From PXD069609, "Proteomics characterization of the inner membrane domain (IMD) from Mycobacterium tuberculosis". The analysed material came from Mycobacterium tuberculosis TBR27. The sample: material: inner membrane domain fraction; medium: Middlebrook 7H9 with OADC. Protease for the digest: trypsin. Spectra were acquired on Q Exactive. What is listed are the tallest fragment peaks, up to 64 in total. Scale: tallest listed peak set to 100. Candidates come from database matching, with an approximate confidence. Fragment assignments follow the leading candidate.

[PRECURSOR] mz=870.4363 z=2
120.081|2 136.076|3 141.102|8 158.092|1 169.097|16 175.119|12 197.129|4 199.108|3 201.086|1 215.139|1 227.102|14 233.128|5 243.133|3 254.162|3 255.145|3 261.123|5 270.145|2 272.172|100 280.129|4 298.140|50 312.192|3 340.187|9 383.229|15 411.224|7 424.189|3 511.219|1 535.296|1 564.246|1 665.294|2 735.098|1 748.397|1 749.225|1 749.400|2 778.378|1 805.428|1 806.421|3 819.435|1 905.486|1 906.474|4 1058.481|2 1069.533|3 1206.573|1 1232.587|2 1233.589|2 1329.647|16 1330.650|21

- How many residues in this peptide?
  Number of residues: 15.

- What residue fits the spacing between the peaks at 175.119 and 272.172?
  Here the gap is 97.053, a match for proline (P) with its residue mass of 97.053.

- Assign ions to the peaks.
  F immonium = 120.081, Y immonium = 136.076, a2 = 141.102, y1-NH3 = 158.092, b2 = 169.097, y1 = 175.119, int. TL-H2O = 197.129, int. PE-CO = 199.108, int. TL = 215.139, int. PE = 227.102, int. PY-CO = 233.128, int. EI = 243.133, y2-H2O = 254.162, y2-NH3 = 255.145, int. PY = 261.123, a3 = 270.145, y2 = 272.172, b3-H2O = 280.129, b3 = 298.140, int. PEI = 340.187, a4 = 383.229, b4 = 411.224, int. PYY = 424.189, int. PYYS = 511.219, y6 = 748.397, y7 = 819.435, y8 = 906.474, y9 = 1069.533, y10 = 1232.587, y10 isotope = 1233.589, y11 = 1329.647, y11 isotope = 1330.650

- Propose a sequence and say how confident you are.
  APEIPYYSATLFDPR (confidence 0.99)

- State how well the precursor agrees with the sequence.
  Using the theoretical m/z of 870.4356, one obtains an error of +0.8 ppm.

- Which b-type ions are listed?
  b2, b3 and b4.

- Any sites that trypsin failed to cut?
  Missed cleavages: none.

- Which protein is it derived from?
  Phthioceranic/hydroxyphthioceranic acid synthase (pks2, P9WQE9), residues 767 to 781.